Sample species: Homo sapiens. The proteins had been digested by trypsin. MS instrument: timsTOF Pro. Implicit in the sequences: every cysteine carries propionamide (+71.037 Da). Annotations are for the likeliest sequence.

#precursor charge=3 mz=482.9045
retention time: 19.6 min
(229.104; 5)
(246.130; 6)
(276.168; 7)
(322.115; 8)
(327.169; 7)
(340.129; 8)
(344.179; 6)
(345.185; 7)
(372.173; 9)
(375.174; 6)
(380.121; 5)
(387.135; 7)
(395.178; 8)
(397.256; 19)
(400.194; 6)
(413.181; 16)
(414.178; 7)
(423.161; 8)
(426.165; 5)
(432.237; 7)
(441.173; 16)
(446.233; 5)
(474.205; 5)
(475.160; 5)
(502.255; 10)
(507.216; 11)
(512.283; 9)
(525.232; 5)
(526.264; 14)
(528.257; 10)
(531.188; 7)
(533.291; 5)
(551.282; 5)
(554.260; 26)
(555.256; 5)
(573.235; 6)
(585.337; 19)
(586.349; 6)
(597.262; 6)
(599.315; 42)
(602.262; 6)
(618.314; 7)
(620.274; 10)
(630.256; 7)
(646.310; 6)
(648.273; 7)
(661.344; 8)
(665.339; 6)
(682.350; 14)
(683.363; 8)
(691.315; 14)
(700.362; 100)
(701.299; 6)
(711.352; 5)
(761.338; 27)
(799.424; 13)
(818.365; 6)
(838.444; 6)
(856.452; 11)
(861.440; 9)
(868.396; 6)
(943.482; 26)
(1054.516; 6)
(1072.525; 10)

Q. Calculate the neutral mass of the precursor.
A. It comes to 1445.692 Da, via (m/z − 1.00728) × 3.

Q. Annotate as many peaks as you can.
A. 246.130 [a2]; 397.256 [y3]; 441.173 [int. TSDH]; 512.283 [y4]; 528.257 [y10-NH3²⁺]; 573.235 [b5-H2O]; 599.315 [y5]; 630.256 [b6-H2O]; 682.350 [y6-H2O]; 700.362 [y6]; 799.424 [y7]; 838.444 [y8-H2O]; 856.452 [y8]; 943.482 [y9]; 1054.516 [y10-H2O]; 1072.525 [y10]

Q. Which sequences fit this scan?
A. VCTESGVTSDHLK
Est. probability: 0.99
Close rivals: -